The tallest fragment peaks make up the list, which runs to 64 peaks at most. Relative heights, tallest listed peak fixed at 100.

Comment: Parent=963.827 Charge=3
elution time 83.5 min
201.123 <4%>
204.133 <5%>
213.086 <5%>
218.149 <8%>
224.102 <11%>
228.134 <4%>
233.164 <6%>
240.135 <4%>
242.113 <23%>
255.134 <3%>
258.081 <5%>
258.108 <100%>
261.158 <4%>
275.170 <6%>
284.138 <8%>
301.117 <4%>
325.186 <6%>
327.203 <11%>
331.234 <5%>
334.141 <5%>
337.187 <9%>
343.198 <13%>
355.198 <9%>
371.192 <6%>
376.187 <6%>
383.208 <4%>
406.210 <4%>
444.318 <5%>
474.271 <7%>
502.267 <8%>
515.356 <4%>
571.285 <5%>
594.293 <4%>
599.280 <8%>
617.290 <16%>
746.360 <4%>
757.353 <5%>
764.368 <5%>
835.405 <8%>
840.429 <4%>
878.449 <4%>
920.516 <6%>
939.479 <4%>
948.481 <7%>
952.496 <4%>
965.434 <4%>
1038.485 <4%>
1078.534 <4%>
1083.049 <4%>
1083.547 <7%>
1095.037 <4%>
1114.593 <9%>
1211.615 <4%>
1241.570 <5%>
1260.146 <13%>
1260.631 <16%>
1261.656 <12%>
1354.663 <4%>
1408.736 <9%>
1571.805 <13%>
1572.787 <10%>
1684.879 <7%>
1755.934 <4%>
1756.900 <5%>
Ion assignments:
218.149: y2
331.234: y3
444.318: y4
515.356: y5
920.516: y8
1114.593: y9
1261.656: y10
1408.736: y11
1571.805: y12
1684.879: y13
1755.934: y14
878.449: y14^2
1083.049: y17^2
1211.615: y20^2
1260.146: y21^2
258.108: b3
371.192: b4
201.123: y2-17
594.293: b7-18
343.198: a4
224.102: PGS-18 internal
233.164: LF-28 internal
242.113: PGS internal
261.158: LF internal
334.141: DFA internal
355.198: IPGS internal
376.187: LFD internal
502.267: PGSLF internal
617.290: PGSLFD internal
1083.547: y17^2 M+1
Plausible peptides:
#1 GEAIPGSLFDFALYFFH[Carbamidomethyl]NYQALLAK: 90%
Modifications: carbamidomethylation on H17
Molecular formula: C140H197N31O36
Calculated monoisotopic mass: 2888.4538 Da
Explained intensity: 63%
Source protein: Malate synthase A (aceB, P08997)
Protein's organism: Escherichia coli

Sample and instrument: The material is from Escherichia coli. Protease used: trypsin. Mass spectrometer: Q Exactive. Fragmentation method: HCD.